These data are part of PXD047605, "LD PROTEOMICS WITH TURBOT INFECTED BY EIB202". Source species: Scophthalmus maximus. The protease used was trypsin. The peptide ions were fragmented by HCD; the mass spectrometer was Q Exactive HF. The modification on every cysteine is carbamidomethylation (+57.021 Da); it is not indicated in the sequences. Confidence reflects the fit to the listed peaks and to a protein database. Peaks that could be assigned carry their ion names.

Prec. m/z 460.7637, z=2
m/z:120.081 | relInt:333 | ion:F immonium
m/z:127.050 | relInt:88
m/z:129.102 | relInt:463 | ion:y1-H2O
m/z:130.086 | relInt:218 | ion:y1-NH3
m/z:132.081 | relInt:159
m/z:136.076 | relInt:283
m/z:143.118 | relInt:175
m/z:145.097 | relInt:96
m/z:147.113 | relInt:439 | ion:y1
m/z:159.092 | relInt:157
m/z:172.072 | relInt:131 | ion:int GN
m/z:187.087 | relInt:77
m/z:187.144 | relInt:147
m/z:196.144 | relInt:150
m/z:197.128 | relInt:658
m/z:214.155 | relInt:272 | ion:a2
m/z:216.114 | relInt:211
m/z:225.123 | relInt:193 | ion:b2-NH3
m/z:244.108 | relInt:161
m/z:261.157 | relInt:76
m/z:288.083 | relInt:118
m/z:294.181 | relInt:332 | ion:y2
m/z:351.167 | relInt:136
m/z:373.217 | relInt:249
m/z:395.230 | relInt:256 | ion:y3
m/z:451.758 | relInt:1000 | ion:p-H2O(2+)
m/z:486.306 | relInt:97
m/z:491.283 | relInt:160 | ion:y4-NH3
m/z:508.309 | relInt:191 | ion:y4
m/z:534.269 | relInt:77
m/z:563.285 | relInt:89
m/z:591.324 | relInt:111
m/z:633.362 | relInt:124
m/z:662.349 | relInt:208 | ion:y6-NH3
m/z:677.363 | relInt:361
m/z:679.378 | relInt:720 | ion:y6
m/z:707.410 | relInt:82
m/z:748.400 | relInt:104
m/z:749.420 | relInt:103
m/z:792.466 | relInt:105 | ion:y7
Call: QLGNLTFK (confidence 0.99)
Formula: C42H69N11O12 | Calculated mass: 919.5127 Da | Share of listed intensity explained: 55% | Bond coverage: 6 of 7 | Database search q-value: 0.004 | Order not fixed by the main ion series: G3-N4